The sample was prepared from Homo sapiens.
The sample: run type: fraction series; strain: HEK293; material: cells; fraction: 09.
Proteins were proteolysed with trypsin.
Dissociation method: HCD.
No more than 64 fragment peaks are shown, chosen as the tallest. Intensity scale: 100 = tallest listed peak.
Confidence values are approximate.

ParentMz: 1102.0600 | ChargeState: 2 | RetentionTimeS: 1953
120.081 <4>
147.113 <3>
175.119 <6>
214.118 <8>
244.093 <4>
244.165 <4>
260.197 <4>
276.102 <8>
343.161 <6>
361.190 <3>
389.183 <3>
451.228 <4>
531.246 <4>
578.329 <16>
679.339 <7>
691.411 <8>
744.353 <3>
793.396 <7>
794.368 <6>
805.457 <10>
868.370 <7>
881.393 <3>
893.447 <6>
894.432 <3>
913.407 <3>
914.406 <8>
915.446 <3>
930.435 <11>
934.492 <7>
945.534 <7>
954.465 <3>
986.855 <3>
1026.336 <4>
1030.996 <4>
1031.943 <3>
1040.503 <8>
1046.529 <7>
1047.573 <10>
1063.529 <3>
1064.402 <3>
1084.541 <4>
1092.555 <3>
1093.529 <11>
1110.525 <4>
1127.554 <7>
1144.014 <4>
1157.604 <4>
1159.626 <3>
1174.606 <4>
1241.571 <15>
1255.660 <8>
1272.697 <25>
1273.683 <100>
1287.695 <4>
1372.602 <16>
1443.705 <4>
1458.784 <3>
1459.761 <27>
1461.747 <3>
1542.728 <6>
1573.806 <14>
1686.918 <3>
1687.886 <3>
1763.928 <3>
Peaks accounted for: 120.081 = immonium F; 147.113 = y1; 214.118 = b2; 244.093 = int. NE; 260.197 = y2; 343.161 = b3; 578.329 = y5; 691.411 = y6; 744.353 = b7; 805.457 = y7; 913.407 = b8-NH3; 930.435 = b8; 934.492 = y8; 1047.573 = y9; 1093.529 = precursor-NH3++; 1255.660 = y11-H2O; 1273.683 = y11; 1459.761 = y12; 1573.806 = y13
Peptide candidates:
1) VNESSLNWPQ[Deamidated]LENIGNFIK (prob. 99%)
Error: +4.4 ppm